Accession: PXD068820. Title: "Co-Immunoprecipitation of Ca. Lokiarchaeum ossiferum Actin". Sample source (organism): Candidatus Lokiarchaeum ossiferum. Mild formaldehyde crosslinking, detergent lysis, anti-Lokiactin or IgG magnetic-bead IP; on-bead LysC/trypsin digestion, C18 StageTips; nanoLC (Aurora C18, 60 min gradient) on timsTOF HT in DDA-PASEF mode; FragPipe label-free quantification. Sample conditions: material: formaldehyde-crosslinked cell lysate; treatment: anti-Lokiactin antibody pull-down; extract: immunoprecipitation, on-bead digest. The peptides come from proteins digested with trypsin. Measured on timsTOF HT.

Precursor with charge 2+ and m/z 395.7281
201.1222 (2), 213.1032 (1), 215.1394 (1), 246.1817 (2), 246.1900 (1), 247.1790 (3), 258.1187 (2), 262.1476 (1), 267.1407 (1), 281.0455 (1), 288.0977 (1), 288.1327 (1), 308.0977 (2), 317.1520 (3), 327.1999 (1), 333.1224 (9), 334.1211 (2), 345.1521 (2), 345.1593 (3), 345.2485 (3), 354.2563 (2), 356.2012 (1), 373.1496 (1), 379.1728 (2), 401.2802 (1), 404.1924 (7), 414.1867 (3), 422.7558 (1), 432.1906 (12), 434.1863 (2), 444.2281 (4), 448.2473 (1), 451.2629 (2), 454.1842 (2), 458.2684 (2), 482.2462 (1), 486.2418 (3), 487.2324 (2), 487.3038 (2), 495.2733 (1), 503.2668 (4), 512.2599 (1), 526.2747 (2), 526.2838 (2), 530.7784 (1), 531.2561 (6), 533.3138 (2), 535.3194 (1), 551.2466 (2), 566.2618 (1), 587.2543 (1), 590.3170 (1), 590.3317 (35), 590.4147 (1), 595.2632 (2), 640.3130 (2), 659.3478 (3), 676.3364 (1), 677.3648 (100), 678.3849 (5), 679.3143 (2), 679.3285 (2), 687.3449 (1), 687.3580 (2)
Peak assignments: 246.1817 [y2] | 345.2485 [y3] | 533.3138 [y5] | 590.3317 [y6] | 677.3648 [y7] | 201.1222 [b2] | 659.3478 [y7-H2O] | 333.1224 [int SGGM] | 345.1593 [int GGMV]
Proposed peptide: ISGGMVVK
Estimated confidence: 99%
Monoisotopic mass: 789.4419 Da | Precursor error: -0.3 ppm | Share of listed intensity explained: 57% | Cleavages seen: 5 of 7 | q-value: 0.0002 | Protein match: Small ribosomal subunit protein uS11 (rps11, A0ABY6HZG0) | Position in protein: 41-48 | Protein's organism: Candidatus Lokiarchaeum | Stretches of unproven order: G4-M5, V7-K8